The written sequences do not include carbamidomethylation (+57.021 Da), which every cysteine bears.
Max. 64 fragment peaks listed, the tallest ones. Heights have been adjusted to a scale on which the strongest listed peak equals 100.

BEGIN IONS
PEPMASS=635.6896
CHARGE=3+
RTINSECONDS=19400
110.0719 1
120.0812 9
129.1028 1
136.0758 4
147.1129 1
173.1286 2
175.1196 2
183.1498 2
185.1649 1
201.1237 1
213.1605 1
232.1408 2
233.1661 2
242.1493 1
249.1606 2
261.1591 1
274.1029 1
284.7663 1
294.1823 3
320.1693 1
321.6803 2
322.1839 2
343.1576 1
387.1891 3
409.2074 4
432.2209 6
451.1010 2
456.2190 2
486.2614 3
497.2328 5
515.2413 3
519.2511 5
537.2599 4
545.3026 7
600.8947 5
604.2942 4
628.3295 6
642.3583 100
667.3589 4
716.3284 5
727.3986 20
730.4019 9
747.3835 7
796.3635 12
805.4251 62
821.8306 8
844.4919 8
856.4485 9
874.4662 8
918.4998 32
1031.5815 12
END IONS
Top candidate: IQSADLVFLLYPIAEGR (confidence 99%)
Elemental formula: C89H141N21O25
Monoisotopic mass: 1904.0407 Da
Error: +3.3 ppm
Bond coverage: 12 of 16
Protein: Putative START-2 domain protein (BN1205_056140, B9QIS3)
Species: Toxoplasma gondii
Observed mass: 1904.047 Da
Order not fixed by the main ion series: I1-Q2, S3-D5, A14-E15
Fragment annotation: 120.0812 (imm F), 136.0758 (imm Y), 175.1196 (y1), 185.1649 (int LV-CO), 213.1605 (int LV), 232.1408 (y2), 233.1661 (int FL-CO), 242.1493 (b2), 261.1591 (int FL), 274.1029 (int SAD), 321.6803 (y6^2), 387.1891 (int SADL), 432.2209 (y4), 497.2328 (b5-H2O), 515.2413 (b5), 545.3026 (y5), 628.3295 (b6), 642.3583 (y6), 727.3986 (b7), 805.4251 (y7), 856.4485 (b8-H2O), 874.4662 (b8), 918.4998 (y8), 1031.5815 (y9)

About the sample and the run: Species in the dataset: Homo sapiens and Toxoplasma gondii RH. Sample conditions: strain: RH AP2XII-1 mAID / AP2XI-2 mAID; material: infected human foreskin fibroblast cells; genotype: AP2XII-1 and AP2XI-2 conditional double knockdown (auxin-inducible degron); treatment: indole-3-acetic acid (AP2 depletion); time: 48 h; medium: DMEM with 10% fetal bovine serum. Proteolysis was carried out with trypsin. Acquired on Q Exactive HF.